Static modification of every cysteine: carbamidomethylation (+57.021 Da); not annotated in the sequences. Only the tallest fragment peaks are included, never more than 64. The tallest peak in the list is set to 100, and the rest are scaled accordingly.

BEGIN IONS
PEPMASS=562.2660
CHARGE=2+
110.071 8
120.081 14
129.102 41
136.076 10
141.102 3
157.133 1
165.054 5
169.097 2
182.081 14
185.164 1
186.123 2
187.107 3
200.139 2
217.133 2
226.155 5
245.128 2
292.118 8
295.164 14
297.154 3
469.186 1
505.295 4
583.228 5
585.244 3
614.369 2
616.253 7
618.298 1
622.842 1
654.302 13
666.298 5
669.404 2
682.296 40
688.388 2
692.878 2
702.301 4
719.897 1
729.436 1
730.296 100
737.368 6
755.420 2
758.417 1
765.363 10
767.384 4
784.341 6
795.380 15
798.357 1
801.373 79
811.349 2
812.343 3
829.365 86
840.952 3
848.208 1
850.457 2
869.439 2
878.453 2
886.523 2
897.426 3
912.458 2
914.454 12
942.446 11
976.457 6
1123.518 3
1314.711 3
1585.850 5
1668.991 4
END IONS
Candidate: FPM[Oxidation]SHNVLY (prob. 0.99)
PTMs: oxidation on M3
Calculated mass: 1122.5168 Da
Mass error: +0.6 ppm
Bond coverage: 6 of 8
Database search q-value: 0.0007
From protein: Tetratricopeptide repeat protein 7B (TTC7B, Q86TV6)
Location: 726-734
Neutral mass: 1122.517 Da
Fragment matches: Imm-H at 110.071 | Imm-F at 120.081 | Imm-Y at 136.076 | y1 at 182.081 | a2 at 217.133 | b2 at 245.128 | y2 at 295.164 | int(PM[Oxidation]SH) at 469.186 | int(PM[Oxidation]SHN) at 583.228 | b5 at 616.253 | b6-CH4SO at 666.298 | int(PM[Oxidation]SHNV) at 682.296 | a6 at 702.301 | b6 at 730.296 | b7-CH4SO at 765.363 | a7 at 801.373 | b7-H2O at 811.349 | b7-NH3 at 812.343 | b7 at 829.365 | b8-CH4SO at 878.453 | y8-CH4SO at 912.458 | a8 at 914.454 | b8 at 942.446 | y8 at 976.457 | p at 1123.518

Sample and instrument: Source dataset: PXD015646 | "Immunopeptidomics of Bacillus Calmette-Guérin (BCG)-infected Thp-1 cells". Experimental condition: organism: Homo sapiens infected with Mycobacterium bovis BCG; strain: THP-1; material: macrophage-like cells (PMA-differentiated); treatment: infection with BCG-GFP; extract: HLA class I-bound peptides (W6/32 immunoprecipitation); fraction: pooled even HPLC fractions. Digestion: none; peptides measured without protease treatment. MS/MS acquired on Orbitrap Fusion Lumos.